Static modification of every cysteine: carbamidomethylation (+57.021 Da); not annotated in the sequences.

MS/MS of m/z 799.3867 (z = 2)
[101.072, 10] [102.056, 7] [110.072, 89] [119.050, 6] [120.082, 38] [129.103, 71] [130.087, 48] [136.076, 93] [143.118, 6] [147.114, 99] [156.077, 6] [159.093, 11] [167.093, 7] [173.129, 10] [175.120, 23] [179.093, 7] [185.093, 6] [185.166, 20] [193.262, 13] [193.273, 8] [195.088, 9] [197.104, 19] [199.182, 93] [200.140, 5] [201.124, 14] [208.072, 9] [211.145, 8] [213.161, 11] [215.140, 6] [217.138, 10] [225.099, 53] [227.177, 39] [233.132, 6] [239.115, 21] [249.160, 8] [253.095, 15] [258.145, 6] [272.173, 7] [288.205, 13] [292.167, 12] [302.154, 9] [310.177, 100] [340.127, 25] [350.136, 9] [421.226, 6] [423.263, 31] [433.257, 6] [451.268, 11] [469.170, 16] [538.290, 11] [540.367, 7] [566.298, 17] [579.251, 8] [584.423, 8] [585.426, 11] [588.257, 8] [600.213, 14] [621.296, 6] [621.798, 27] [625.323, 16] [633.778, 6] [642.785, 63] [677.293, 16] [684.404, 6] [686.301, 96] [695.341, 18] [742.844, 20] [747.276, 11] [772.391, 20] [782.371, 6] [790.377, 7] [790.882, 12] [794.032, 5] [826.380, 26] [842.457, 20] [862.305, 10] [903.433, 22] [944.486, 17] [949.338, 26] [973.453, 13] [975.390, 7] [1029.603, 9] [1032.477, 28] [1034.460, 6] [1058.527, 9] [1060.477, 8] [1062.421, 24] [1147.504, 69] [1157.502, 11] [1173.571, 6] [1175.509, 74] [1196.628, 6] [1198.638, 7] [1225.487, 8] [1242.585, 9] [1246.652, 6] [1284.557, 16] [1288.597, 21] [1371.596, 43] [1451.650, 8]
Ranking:
- LISHN[+0.9840]EMFSDIYK | 0.99
Modified residues: deamidation on N5
Formula: C72H108N16O23S
Theoretical neutral mass: 1596.7494 Da
Precursor mass error: +5.9 ppm
Share of listed intensity explained: 75%
Bond coverage: 12 of 12
Precursor neutral mass: 1596.759 Da
Stretches of unproven order: none
Peak annotations:
y1 +K 147.114
y2 +Y 310.177
y3 +I 423.263
y4 +D 538.290
y5 +S 625.323
y6 +F 772.391
y7 +M 903.433
y8 +E 1032.477
y9 +N[+0.9840] 1147.504
y10 +H 1284.557
y10++ 642.785
y11 +S 1371.596
y11++ 686.301
y12++ +I 742.844
b2 +LI 227.177
b4 +SH 451.268
b5 +N[+0.9840] 566.298
b6 +E 695.341
b7 +M 826.380
b8 +F 973.453
b9 +S 1060.477
b10 +D 1175.509
b10++ 588.257
b11 +I 1288.597
b12 +Y 1451.650
y1-H2O 129.103
y1-NH3 130.087
y2-H2O 292.167
y10-H2O++ 633.778
y11-H2O++ 677.293
b4-H2O 433.257
b10-H2O 1157.502
b10-H2O++ 579.251
a2 199.182
prec-H2O++ 790.377
internal IS-CO 173.129
internal SH-CO 197.104
internal IS 201.124
internal SH 225.099
internal HN[+0.9840] 253.095
internal SHN[+0.9840] 340.127
internal FSD 350.136
internal SHN[+0.9840]E 469.170
imm(E) 102.056
imm(H) 110.072
imm(F) 120.082
imm(Y) 136.076
prec-H2O++ isotope 790.882

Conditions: Source organism: Homo sapiens. Experimental condition: material: saliva; clinical group: healthy; fraction: 5. Ions fragmented via HCD.